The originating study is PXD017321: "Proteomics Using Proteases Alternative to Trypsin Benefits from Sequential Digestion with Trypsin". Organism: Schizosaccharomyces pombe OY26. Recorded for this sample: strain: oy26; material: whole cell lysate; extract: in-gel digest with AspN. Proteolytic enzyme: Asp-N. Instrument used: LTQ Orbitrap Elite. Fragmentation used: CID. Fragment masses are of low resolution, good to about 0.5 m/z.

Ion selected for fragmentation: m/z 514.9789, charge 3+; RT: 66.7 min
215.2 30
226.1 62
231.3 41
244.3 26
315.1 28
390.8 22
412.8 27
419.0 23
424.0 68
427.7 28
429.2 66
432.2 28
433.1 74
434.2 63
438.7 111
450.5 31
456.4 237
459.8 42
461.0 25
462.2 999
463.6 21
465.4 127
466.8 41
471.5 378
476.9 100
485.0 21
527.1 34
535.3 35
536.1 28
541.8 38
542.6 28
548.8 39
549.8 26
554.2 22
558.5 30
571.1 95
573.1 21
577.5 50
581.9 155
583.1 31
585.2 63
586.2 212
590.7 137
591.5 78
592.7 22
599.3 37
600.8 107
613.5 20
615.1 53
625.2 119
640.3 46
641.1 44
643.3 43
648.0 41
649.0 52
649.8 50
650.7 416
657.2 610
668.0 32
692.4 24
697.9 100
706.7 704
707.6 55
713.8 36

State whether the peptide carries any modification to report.
No, there is none to report.

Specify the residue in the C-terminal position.
Leucine or isoleucine, i.e. L/I.

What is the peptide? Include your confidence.
DKAVATRKLSEIVL (confidence 99%)

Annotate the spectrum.
650.7 (y12++) | 476.9 (y13+++) | 315.1 (b3) | 586.2 (b6) | 600.8 (b11++) | 657.2 (b12++) | 438.7 (b12+++) | 706.7 (b13++) | 471.5 (b13+++) | 697.9 (b13-NH3++ or b13-H2O++)